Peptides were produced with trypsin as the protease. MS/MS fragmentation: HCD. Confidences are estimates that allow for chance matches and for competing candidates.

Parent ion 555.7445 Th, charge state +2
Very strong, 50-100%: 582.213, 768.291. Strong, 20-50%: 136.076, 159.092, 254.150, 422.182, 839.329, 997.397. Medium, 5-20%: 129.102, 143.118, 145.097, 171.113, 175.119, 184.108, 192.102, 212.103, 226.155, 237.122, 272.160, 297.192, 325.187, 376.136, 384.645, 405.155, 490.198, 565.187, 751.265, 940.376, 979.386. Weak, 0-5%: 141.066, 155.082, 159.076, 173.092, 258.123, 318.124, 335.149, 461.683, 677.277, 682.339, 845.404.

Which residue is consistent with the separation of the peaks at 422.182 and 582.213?
The residue mass of cysteine (C) with carbamidomethylation is 160.031, which matches the gap of 160.031.

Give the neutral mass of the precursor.
The neutral mass is 1109.474 Da, from (m/z − 1.00728) × 2.

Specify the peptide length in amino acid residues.
Its length is 9 residues.

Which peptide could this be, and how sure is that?
LGTAWC(+57.02)SC(+57.02)R - 99%

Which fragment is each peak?
GT-18 internal (141.066); a_2 (143.118); TA-28 internal (145.097); TA-18 internal (155.082); GT internal (159.076); imm. W (159.092); b_2 (171.113); TA internal (173.092); y_1 (175.119); b_3-18 (254.150); AW internal (258.123); b_3 (272.160); y_2-17 (318.124); b_4-18 (325.187); y_2 (335.149); y_5-17^2 (376.136); y_5^2 (384.645); y_3-17 (405.155); y_3 (422.182); y_7-18^2 (461.683); y_8-18^2 (490.198); y_4-17 (565.187); y_4 (582.213); y_5-17 (751.265); y_5 (768.291); y_6 (839.329); y_7 (940.376); y_8-18 (979.386); y_8 (997.397)

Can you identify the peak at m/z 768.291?
The ion observed at m/z 768.291 is y_5. It represents the last 5 residues (WCSCR), charge 1+.